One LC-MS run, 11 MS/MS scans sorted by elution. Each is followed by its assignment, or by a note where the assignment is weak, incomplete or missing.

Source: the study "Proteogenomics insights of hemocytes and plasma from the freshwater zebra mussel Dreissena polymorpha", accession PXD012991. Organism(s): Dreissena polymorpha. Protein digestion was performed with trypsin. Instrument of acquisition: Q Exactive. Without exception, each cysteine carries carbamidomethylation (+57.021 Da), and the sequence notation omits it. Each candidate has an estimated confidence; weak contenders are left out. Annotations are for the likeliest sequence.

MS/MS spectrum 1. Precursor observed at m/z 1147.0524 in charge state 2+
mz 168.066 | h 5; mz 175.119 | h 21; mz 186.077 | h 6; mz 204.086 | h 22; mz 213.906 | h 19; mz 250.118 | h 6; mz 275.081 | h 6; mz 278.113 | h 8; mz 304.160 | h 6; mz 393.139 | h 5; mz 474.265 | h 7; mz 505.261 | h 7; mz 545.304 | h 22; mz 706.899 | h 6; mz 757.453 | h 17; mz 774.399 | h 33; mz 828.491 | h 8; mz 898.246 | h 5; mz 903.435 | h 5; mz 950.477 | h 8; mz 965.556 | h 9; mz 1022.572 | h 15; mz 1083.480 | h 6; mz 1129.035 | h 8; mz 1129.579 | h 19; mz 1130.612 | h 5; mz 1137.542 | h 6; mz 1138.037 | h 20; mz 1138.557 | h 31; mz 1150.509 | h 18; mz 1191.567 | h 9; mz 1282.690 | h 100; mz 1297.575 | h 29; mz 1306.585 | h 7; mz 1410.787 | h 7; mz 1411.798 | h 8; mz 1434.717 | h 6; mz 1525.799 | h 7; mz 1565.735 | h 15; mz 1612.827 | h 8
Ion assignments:
1282.690	y12
545.304	y5
175.119	y1
1138.037	p-NH3^2
757.453	y7
1022.572	y10
965.556	y9
1411.798	y13 iso1
828.491	y8
278.113	b2
950.477	y18^2
1612.827	y15
1410.787	y13
474.265	y4
1525.799	y14
250.118	a2
304.160	y2
1137.542	p-H2O^2
393.139	b3
Likeliest peptide: NYDEGTSDKPYGHALVAGIER selected as M+1 - 0.99
Protein: 60S ribosomal protein L27 (DPMN_064641, A0A9D4CDY1)

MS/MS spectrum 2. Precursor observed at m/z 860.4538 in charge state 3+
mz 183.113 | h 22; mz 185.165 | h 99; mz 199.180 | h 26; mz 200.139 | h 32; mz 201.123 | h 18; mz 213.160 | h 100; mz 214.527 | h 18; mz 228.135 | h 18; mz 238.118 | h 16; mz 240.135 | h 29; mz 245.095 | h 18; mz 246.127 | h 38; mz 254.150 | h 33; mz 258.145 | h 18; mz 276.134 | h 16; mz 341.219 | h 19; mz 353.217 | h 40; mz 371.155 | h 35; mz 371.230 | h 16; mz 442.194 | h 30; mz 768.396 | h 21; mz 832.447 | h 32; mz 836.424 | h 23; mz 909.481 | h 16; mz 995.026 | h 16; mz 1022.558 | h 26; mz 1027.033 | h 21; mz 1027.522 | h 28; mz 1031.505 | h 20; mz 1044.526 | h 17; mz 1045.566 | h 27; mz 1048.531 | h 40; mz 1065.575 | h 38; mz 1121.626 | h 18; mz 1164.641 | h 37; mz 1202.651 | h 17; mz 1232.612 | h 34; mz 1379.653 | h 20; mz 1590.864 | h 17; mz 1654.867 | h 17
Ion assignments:
213.160	b2
185.165	a2
1048.531	y19^2
1065.575	y9
1164.641	y10
371.155	internal PSAD
442.194	internal PSADA
1022.558	b11
1654.867	y14
1590.864	y14-CH4SO
909.481	y7
Likeliest peptide: VIISAPSADAPM[+15.9949]FVVGVNEGKYK[+43.0058]K - 0.20; else VIISAPSADAPM[+15.9949]FVVGVNEGK[+43.0058]YKK - 0.15

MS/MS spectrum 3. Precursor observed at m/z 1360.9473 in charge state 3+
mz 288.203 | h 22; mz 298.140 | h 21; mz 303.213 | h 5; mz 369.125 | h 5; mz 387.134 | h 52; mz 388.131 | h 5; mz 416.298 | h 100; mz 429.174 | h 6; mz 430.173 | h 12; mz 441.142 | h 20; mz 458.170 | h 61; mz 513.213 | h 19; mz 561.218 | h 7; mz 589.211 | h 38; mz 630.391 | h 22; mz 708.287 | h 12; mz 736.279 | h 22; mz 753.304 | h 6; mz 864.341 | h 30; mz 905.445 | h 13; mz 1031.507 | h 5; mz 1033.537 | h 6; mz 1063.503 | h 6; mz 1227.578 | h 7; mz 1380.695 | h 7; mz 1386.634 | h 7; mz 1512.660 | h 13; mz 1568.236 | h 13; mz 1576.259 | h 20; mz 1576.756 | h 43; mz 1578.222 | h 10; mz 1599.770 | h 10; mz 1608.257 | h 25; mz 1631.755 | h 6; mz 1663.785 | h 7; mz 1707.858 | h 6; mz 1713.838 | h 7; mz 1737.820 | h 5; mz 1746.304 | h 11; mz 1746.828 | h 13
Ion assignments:
416.298	y3
458.170	b4
387.134	b3
1576.756	y28-CH4SO^2 iso1
589.211	b5
864.341	b7
1608.257	y28^2
630.391	y5
736.279	b6
298.140	internal PEA
1576.259	y28-CH4SO^2
905.445	y7
430.173	a4
708.287	a6
1380.695	y11
1227.578	y21^2
561.218	a5
1663.785	y29-NH3^2
1033.537	y8
1063.503	y17^2
369.125	b3-H2O
303.213	y2
1031.507	y17-CH4SO^2
Likeliest peptide: CPEAMFQPSFLGMESAGIHETTYNSIM[+15.9949]KCDVDIRK selected as M+2 - 0.70; else CPEAMFQPSFLGMESAGIHETTYN[+0.9840]SIM[+15.9949]KCDVDIRK selected as M+1 - 0.15; else CPEAMFQ[+0.9840]PSFLGMESAGIHETTYNSIM[+15.9949]KCDVDIRK selected as M+1 - 0.05

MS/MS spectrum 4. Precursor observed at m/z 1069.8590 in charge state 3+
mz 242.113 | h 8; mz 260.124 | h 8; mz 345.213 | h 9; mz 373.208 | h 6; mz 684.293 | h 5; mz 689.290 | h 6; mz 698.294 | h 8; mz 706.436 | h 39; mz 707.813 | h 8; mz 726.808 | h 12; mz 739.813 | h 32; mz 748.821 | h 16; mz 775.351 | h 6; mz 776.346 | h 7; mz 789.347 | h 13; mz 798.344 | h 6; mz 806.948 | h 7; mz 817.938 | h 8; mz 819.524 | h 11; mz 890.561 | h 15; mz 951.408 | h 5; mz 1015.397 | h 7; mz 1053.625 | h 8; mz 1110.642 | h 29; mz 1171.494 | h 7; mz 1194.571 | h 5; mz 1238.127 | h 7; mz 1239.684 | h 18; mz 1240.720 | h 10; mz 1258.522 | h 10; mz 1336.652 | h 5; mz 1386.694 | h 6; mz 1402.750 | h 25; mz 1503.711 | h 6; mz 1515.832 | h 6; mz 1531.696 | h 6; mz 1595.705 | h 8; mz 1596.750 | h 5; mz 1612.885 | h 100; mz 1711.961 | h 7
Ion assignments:
1612.885	y14
706.436	y6
739.813	b15-H2O^2
1110.642	y10
1402.750	y12
1239.684	y11
748.821	b15^2
890.561	y8
789.347	b16-H2O^2
819.524	y7
1258.522	b13
345.213	y6-NH3^2
242.113	b3-H2O
1595.705	b16
1053.625	y9
260.124	b3
698.294	b14^2
806.948	y14^2
1711.961	y15
1015.397	b10
1171.494	b12
1515.832	y13
689.290	b14-H2O^2
373.208	b4
1531.696	b16-CH4SO
951.408	b10-CH4SO
Likeliest peptide: TTGIVM[+15.9949]DSGDGVSHTVPIYEGYALPHAILR with a sodium ion in place of a proton (+21.982 Da) (unlocalised) - 0.90

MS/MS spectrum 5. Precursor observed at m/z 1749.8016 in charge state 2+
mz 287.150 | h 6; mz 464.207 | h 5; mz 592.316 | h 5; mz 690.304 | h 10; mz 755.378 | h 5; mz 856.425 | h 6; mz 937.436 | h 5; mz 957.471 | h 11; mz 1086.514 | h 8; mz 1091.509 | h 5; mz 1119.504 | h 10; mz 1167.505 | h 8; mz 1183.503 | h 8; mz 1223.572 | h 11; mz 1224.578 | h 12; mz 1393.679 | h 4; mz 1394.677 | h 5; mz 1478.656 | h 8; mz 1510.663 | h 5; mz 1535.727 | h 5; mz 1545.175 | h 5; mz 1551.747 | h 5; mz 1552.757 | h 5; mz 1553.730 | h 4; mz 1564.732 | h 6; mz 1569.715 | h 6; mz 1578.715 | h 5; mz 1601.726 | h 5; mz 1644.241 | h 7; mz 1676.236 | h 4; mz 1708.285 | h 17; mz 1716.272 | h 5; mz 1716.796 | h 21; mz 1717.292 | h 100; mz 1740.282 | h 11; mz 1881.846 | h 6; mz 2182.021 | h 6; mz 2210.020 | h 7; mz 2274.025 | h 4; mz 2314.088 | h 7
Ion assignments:
1224.578	y10 iso1
1223.572	y10
957.471	y8
1119.504	b9-CH4SO
690.304	b5
1086.514	y9
1183.503	b9
856.425	y7
287.150	b2-NH3
592.316	y5
755.378	y6
1552.757	y14 iso1
1551.747	y14
1394.677	y12 iso1
464.207	b3
1393.679	y12
Likeliest peptide: FRCPEAM[+15.9949]FQPSFLGMESAGIHETTYNSIMK selected as M+3 - 0.35; else FRCPESMFQPSFLGMESAGIHETTYNSIMK selected as M+3 - 0.30; else FRCPEAMFQPSFLGM[+15.9949]ESAGIHETTYNSIMK selected as M+3 - 0.20

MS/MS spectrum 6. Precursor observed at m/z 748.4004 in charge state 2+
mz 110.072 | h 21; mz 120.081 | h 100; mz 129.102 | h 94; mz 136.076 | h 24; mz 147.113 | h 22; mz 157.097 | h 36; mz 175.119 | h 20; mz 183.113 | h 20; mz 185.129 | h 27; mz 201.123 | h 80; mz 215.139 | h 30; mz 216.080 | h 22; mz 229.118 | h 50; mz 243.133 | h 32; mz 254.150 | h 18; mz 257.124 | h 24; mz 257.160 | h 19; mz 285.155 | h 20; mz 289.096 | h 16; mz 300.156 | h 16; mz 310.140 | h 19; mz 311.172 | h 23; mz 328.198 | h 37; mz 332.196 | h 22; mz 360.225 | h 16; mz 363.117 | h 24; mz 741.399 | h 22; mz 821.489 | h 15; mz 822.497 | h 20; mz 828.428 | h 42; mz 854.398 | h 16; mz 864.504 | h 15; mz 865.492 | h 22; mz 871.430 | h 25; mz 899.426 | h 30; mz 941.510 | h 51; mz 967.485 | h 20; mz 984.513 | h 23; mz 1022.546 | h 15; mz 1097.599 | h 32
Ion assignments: none
Likeliest peptide: not identified

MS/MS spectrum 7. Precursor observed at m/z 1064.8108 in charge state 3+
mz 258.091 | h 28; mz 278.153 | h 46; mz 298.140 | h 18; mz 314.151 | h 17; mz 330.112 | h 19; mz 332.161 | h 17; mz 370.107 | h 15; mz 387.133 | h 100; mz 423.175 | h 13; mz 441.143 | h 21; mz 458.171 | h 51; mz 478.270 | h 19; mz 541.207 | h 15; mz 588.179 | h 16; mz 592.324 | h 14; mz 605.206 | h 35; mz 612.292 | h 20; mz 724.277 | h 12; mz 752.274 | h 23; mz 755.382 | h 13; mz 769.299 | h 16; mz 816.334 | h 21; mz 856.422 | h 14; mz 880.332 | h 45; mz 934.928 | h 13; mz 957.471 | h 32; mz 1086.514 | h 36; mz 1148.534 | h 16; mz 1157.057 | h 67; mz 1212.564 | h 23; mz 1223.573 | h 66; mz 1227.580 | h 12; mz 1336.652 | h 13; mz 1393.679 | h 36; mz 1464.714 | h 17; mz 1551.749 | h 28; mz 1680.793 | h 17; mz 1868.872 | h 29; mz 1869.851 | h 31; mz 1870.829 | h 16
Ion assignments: none
Likeliest peptide: not identified

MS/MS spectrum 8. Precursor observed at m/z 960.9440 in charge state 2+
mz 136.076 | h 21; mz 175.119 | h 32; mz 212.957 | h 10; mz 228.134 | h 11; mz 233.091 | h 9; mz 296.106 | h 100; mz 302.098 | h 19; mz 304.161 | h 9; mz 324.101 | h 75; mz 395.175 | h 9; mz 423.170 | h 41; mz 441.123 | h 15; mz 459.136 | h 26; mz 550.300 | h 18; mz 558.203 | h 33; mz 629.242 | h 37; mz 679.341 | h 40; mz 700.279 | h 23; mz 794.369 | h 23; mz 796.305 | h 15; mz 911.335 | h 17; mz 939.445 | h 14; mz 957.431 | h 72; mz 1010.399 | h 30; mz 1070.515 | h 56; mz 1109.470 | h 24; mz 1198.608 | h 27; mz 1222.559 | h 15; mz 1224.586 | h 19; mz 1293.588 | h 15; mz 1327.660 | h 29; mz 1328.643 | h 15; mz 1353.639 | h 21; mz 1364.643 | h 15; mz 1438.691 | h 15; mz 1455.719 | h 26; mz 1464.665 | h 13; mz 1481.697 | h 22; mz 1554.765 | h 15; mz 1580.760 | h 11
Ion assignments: none
Likeliest peptide: none found

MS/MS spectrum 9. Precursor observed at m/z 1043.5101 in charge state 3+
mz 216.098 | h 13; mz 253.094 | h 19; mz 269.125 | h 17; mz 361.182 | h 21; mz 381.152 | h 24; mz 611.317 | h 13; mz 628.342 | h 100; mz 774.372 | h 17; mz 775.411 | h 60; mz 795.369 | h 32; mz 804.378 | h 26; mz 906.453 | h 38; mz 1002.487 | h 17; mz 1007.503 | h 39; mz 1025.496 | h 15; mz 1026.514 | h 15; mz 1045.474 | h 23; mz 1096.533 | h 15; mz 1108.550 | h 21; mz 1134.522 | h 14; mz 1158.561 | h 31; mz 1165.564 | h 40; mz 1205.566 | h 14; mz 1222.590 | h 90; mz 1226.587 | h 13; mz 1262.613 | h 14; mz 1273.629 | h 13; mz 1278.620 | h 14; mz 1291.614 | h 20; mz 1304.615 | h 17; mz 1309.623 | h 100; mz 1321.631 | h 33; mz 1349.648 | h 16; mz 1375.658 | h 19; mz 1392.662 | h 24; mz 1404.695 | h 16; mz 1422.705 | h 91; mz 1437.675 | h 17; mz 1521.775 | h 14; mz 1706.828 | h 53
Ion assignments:
628.342	y6
1309.623	y13
1422.705	y14
1222.590	y12
775.411	y7
1706.828	b14
1165.564	y11
1007.503	y9
906.453	y8
1321.631	b10
795.369	b13-H2O^2
1158.561	b9
804.378	b13^2
1392.662	b11
1045.474	b8
1108.550	y10
361.182	y3
1291.614	y13-H2O
1002.487	b18-NH3^2
1404.695	y14-H2O
1205.566	y12-NH3
1521.775	y15
611.317	y6-NH3
216.098	internal NT
Likeliest peptide: CDVDIRK[+43.0058]DLYANTVLSGGTTMFPGIADR - 0.90

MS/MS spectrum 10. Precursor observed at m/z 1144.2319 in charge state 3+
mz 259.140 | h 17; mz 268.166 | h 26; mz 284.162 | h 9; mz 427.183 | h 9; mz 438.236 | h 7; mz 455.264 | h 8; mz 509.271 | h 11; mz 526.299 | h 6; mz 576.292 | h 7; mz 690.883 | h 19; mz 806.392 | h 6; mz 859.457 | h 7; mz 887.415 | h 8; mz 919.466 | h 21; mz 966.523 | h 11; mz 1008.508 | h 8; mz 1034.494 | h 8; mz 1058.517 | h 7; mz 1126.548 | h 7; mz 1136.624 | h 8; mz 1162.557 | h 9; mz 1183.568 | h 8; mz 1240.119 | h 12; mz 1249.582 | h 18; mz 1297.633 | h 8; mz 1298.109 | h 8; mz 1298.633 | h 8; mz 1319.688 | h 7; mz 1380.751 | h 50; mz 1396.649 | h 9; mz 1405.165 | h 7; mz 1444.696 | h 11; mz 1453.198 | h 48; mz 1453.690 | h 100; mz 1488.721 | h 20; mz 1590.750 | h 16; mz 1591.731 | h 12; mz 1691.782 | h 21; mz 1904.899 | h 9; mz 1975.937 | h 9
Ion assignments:
1380.751	y12
690.883	y12^2
966.523	y8
887.415	b9
1034.494	b10
1136.624	y10
Likeliest peptide: EADSDAAKVFNEVAASTDDIPFGITTNKDLFK selected as M+1 - 0.60

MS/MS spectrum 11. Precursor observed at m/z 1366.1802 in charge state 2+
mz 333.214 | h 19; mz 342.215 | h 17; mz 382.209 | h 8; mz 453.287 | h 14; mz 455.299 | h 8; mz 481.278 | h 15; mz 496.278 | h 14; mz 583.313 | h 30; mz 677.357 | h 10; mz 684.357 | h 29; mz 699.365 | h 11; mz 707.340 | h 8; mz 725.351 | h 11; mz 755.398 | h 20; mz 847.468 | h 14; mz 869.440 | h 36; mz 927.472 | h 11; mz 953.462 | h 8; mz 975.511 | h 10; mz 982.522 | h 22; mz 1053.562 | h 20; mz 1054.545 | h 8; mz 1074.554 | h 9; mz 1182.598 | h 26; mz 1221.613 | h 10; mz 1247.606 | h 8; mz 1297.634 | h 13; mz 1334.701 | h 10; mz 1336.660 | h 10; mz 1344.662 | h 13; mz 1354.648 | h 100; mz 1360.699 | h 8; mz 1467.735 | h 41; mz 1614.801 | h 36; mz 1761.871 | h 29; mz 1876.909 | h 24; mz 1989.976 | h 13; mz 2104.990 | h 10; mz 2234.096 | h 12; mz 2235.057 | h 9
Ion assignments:
1354.648	y13
1467.735	y14
869.440	y8
1614.801	y15
583.313	y5
684.357	y6
1761.871	y16
1182.598	y11
1876.909	y17
982.522	y9
1053.562	y10
755.398	y7
333.214	y3
342.215	b3
481.278	b5-NH3
496.278	y4
1297.634	y12
1989.976	y18
725.351	b7-NH3
1336.660	y13-H2O
2104.990	y19
382.209	b4-NH3
953.462	b9-NH3
1360.699	b12-NH3
1247.606	b11-NH3
Likeliest peptide: LGK[+43.0058]GVEDLDFFIGDEALNATSYSVK - 0.90
Protein: Actin-related protein 3 (DPMN_061012, A0A9D4C722)